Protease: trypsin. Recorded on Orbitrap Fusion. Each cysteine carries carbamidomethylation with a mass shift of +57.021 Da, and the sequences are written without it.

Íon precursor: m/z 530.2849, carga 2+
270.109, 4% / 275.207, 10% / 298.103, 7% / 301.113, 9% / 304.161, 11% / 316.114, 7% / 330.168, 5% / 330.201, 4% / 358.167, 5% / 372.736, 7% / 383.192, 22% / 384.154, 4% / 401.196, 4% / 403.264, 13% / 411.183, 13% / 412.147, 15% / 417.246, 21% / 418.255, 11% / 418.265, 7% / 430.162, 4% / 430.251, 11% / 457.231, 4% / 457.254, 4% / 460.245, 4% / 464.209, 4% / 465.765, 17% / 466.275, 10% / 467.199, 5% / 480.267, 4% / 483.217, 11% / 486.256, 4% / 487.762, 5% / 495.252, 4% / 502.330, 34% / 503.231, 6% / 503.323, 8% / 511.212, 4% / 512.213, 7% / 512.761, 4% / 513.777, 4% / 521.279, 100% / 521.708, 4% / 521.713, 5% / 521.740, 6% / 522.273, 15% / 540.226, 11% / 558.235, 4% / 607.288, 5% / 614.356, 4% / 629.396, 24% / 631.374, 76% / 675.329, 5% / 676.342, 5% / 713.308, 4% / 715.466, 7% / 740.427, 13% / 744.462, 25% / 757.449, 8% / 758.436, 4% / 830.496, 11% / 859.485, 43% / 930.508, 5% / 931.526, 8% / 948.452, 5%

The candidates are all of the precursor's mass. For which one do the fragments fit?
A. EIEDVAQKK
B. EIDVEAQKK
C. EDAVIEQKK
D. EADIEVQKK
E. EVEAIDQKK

Which one? D, EADIEVQKK. b and y ions matched: 5 for A, 6 for B, 8 for C, 13 for D and 7 for E.

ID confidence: very high
Peak labels:
precursor-H2O++ 521.28
y5 631.37
y7 859.49
y4 502.33
y6 744.46
y8++ 465.77
y3 403.26
b4-H2O 411.18
b5-H2O 540.23
y7++ 430.25
y2 275.21
b3-H2O 298.10
y6++ 372.74
b3 316.11
y8 930.51
y8-NH3++ 457.25
b5 558.24
y5-NH3 614.36
b8++ 457.23